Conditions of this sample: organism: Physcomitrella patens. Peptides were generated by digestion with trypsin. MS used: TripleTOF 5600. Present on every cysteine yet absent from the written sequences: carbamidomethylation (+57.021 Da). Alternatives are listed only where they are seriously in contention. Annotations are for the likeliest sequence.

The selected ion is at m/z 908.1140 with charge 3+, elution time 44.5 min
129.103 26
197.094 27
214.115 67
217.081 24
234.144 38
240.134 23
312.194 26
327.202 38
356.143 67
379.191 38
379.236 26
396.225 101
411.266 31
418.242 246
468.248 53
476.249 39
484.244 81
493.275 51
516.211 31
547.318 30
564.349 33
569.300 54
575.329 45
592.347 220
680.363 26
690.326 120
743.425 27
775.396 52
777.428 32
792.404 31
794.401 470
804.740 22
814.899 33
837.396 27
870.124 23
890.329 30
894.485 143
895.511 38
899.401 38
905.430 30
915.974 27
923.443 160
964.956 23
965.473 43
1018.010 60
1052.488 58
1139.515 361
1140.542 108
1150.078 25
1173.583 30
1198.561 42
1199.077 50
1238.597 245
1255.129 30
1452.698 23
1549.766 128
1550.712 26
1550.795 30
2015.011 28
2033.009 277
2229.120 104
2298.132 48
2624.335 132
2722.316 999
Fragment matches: 129.103: y_1-H2O | 197.094: b_2-NH3 | 214.115: b_2 | 217.081: SE internal | 234.144: y_2 | 327.202: b_3 | 356.143: PEE internal | 396.225: b_4-H3PO4 | 468.248: y_4 | 493.275: b_5-H3PO4 | 569.300: y_5 | 592.347: b_6-H3PO4 | 680.363: PVPEEK internal | 690.326: b_6 | 743.425: b_14-H3PO4++ | 775.396: y_14++ | 792.404: b_14++ | 794.401: y_7 | 899.401: b_8-NH3 | 905.430: y_8-H2O | 915.974: b_17-H3PO4++ | 923.443: y_8 | 964.956: b_17++ | 1052.488: y_9 | 1139.515: y_10 | 1198.561: y_21++ | 1238.597: y_11 | 1255.129: y_22++ | 1452.698: y_13 | 1549.766: y_14 | 2015.011: y_18-H2O | 2033.009: y_18 | 2229.120: y_20 | 2298.132: y_21-H3PO4 | 2722.316: precursor
Top hit: VNIS[Phospho]PVPEEKPTLVSEEPQTYASK
Reliability: firm, 99%
Modifications: phosphorylation on S4 | Calculated mass: 2721.3150 Da | Precursor error: +1.9 ppm | Intensity explained: 73% | Bonds covered: 14 of 23 | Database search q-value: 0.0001 | Neutral mass: 2721.320 Da | Residues the ladder does not order: V1-N2, P5-V6, P7-K10, T12-L13, P18-Q19, Y21-A22, S23-K24